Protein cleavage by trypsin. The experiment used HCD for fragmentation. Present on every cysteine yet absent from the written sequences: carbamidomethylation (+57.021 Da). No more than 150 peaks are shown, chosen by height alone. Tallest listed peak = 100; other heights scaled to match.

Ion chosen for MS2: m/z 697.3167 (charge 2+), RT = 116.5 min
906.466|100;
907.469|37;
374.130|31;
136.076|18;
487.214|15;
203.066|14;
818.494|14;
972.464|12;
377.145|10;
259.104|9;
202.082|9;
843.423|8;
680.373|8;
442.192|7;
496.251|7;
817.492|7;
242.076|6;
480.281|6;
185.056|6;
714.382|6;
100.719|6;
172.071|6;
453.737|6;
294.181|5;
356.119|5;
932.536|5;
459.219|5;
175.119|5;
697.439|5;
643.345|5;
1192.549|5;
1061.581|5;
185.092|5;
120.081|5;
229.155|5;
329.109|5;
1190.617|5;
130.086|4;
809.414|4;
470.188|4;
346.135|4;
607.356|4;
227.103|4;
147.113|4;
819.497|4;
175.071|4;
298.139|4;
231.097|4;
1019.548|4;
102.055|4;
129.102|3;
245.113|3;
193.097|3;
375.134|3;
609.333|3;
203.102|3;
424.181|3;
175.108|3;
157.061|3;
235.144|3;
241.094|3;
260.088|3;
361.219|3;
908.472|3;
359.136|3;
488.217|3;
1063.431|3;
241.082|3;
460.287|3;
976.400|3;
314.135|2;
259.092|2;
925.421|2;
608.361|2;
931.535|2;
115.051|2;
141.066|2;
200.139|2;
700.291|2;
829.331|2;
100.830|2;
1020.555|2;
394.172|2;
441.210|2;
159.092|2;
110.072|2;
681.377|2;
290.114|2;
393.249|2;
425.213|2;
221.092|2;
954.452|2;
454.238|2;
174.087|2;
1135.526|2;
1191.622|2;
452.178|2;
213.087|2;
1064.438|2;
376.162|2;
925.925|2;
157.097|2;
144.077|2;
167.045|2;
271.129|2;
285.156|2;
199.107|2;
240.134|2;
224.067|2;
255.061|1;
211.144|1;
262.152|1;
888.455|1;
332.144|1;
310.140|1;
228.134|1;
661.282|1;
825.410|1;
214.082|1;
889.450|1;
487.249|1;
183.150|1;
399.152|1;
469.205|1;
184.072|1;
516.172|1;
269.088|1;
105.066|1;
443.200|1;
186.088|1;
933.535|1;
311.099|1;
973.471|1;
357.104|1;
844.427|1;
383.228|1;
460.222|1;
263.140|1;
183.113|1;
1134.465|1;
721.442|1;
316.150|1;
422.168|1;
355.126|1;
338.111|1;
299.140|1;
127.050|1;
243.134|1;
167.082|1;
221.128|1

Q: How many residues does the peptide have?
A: It has 12 residues.

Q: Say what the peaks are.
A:
- y1 +K, 147.11
- y2 +F, 294.18
- y3 +V, 393.25
- y4 +S, 480.28
- y5 +Y, 643.35
- y6 +A, 714.38
- y7 +E, 843.42
- y8 +E, 972.46
- y9 +Y, 1135.53
- y10 +G, 1192.55
- b2 +SN, 202.08
- b3 +G, 259.10
- b4 +Y, 422.17
- y1-H2O, 129.10
- y1-NH3, 130.09
- y7-H2O, 825.41
- y8-H2O, 954.45
- b2-H2O, 184.07
- b2-NH3, 185.06
- b3-H2O, 241.09
- b3-NH3, 242.08
- a2, 174.09
- a4, 394.17
- imm E, 102.06
- imm F, 120.08
- imm Y, 136.08
- y7 M+1, 844.43
- y8 M+1, 973.47

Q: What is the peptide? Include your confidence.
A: SNGYEEAYSVFK (prob. 99%)
Looks chimeric with: DSGNIPEAIASYR/2 at m/z 696.84, with y1 175.12, b2 203.07, b3 260.09, b4 374.13, y3 425.21, b5 487.21, y4 496.25, y5 609.33, y6 680.37, y7 809.41, y8 906.47, y9 1019.55, y11 1190.62